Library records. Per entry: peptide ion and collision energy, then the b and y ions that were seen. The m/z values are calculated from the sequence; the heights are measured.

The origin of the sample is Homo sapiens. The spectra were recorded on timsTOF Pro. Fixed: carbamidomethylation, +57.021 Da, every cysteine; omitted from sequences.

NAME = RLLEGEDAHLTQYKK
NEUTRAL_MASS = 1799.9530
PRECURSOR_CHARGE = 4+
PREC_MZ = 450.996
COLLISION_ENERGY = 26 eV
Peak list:
mz[270.192] = 683 [b2]
mz[275.208] = 162 [y2]
mz[383.277] = 1000 [b3]
mz[438.271] = 176 [y3]
mz[494.782] = 419 [y8²⁺]
mz[511.257] = 250 [b9²⁺]
mz[512.319] = 331 [b4]
mz[552.296] = 574 [y9²⁺]
mz[566.330] = 88 [y4]
mz[569.341] = 419 [b5]
mz[616.817] = 74 [y10²⁺]
mz[645.328] = 541 [y11²⁺]
mz[667.377] = 588 [y5]
mz[698.383] = 155 [b6]
mz[709.849] = 412 [y12²⁺]
mz[780.461] = 358 [y6]
mz[813.410] = 149 [b7]
mz[917.520] = 142 [y7]
mz[988.557] = 459 [y8]

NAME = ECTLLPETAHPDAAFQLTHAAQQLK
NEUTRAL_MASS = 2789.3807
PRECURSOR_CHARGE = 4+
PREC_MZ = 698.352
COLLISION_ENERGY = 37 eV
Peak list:
mz[260.197] = 469 [y2]
mz[290.081] = 487 [b2]
mz[388.255] = 363 [y3]
mz[391.128] = 239 [b3]
mz[398.227] = 425 [y7²⁺]
mz[448.751] = 1000 [y8²⁺]
mz[504.212] = 89 [b4]
mz[505.293] = 89 [y9²⁺]
mz[516.314] = 230 [y4]
mz[569.322] = 504 [y10²⁺]
mz[587.351] = 496 [y5]
mz[617.296] = 478 [b5]
mz[658.388] = 611 [y6]
mz[713.894] = 664 [y13²⁺]
mz[771.407] = 195 [y14²⁺]
mz[795.447] = 398 [y7]
mz[819.934] = 442 [y15²⁺]
mz[888.463] = 363 [y16²⁺]
mz[891.412] = 381 [b16²⁺]
mz[896.495] = 558 [y8]
mz[974.505] = 212 [y18²⁺]
mz[1009.579] = 133 [y9]
mz[1087.553] = 97 [y20²⁺]
mz[1137.637] = 389 [y10]
mz[1200.637] = 690 [y22²⁺]

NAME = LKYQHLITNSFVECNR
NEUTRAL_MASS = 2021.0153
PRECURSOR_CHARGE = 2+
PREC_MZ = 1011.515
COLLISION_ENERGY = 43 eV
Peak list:
mz[449.193] = 216 [y3]
mz[533.308] = 412 [b4]
mz[578.235] = 569 [y4]
mz[670.367] = 1000 [b5]
mz[783.451] = 451 [b6]
mz[824.372] = 824 [y6]
mz[896.535] = 1000 [b7]
mz[997.583] = 784 [b8]
mz[1111.626] = 196 [b9]

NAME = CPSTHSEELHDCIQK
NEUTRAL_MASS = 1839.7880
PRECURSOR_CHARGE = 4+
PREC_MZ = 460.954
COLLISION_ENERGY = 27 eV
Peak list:
mz[335.634] = 864 [b6²⁺]
mz[345.123] = 531 [b3]
mz[388.255] = 778 [y3]
mz[400.156] = 543 [b7²⁺]
mz[400.690] = 753 [y6²⁺]
mz[446.170] = 605 [b4]
mz[464.677] = 914 [b8²⁺]
mz[521.219] = 395 [b9²⁺]
mz[548.286] = 309 [y4]
mz[629.790] = 494 [y10²⁺]
mz[647.262] = 1000 [b11²⁺]
mz[663.313] = 469 [y5]
mz[670.261] = 148 [b6]
mz[698.320] = 296 [y11²⁺]
mz[792.360] = 444 [y13²⁺]
mz[799.304] = 136 [b7]
mz[800.372] = 629 [y6]
mz[928.346] = 506 [b8]